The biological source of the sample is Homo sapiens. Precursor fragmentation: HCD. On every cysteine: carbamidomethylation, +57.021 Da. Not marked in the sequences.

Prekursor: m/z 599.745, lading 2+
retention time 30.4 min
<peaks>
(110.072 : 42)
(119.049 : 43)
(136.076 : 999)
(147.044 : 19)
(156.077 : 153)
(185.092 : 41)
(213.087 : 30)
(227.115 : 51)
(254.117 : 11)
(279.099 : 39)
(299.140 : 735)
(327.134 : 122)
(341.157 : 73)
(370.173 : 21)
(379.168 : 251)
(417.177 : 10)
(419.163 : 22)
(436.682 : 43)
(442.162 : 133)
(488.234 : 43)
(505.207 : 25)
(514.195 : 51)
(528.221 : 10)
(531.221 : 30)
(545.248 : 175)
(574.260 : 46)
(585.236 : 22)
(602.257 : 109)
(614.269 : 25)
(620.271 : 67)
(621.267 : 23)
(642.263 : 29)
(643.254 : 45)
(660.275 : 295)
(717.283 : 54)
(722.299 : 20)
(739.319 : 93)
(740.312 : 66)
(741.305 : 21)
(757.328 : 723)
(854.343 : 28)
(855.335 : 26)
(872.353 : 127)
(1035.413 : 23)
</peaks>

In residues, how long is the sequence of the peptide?
10 residues long.

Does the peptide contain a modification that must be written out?
Affirmative: deamidation on N5.

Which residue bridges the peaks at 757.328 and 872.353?
The residue mass of aspartate (D) is 115.027, which matches the gap of 115.025.

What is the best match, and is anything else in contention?
YYDPN(+0.98)GFNAH 0.99

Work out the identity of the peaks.
110.07 H immonium, 136.08 Y immonium, 156.08 y1, 185.09 DP-CO internal, 213.09 DP internal, 227.12 y2, 279.10 YD internal, 299.14 a2, 327.13 b2, 341.16 y3, 379.17 y7 2+, 417.18 PN(+0.98)GF internal, 436.68 y8 2+, 442.16 b3, 528.22 y5-NH3, 531.22 PN(+0.98)GFN internal, 545.25 y5, 602.26 PN(+0.98)GFNA internal, 643.25 y6-NH3, 660.28 y6, 757.33 y7, 854.34 y8-H2O, 855.34 y8-NH3, 872.35 y8, 1035.41 y9

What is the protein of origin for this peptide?
Galactosylceramide sulfotransferase (GAL3ST1, Q99999), residues 203 to 212.